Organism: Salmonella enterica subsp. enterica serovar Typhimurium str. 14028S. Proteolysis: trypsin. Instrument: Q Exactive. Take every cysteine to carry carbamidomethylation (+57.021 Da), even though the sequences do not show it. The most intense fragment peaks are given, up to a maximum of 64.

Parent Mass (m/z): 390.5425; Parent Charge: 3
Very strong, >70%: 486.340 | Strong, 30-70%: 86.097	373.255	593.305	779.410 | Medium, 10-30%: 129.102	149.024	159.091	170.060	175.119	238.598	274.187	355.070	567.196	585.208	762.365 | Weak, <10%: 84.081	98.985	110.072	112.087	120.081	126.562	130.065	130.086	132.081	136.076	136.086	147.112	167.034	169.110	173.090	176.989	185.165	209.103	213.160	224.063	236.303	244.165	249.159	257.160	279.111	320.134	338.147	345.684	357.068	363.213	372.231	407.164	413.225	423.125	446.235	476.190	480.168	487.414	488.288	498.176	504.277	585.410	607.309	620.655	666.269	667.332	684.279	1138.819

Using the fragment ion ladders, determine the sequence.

The precursor ion (m/z 390.5425, charge 3+) has a neutral mass of 1168.606 Da.

With water plus a proton (19.018) as the starting point, the y ladder from the C-terminus reads:
y1 175.119: +156.101 = R
y2 274.187: +99.068 = V
y3 373.255: +99.068 = V
y4 486.340: +113.085 = L/I
y5 585.410: +99.070 = V
From the last y ion up to MH+: 584.20 = an unassigned stretch

b series, read from the N-terminus, beginning at a proton (1.007):
b2 209.103: +208.096 = a gap that fits A + H (order open)
b3 338.147: +129.044 = E
b4 498.176: +160.029 = C(+57.02)
b5 585.208: +87.032 = S
b6 684.279: +99.071 = V

Putting the steps together: [gap 208.096]ECSVLVVR. This is not a full sequence. Each L may be isoleucine.

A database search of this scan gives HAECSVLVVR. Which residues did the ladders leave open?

208.096 = HA (calculated 208.096)
The peptide's calculated mass is 1168.602 Da.

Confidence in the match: firm
Fragment assignments: 86.097 Imm-L/I, 110.072 Imm-H, 112.087 Imm-R-NH3, 175.119 y1, 185.165 internal VL-CO, 209.103 b2, 213.160 internal VL, 257.160 y2-NH3, 274.187 y2, 320.134 b3-H2O, 338.147 b3, 373.255 y3, 480.168 b4-H2O, 486.340 y4, 498.176 b4, 567.196 b5-H2O, 585.208 b5, 585.410 y5, 666.269 b6-H2O, 684.279 b6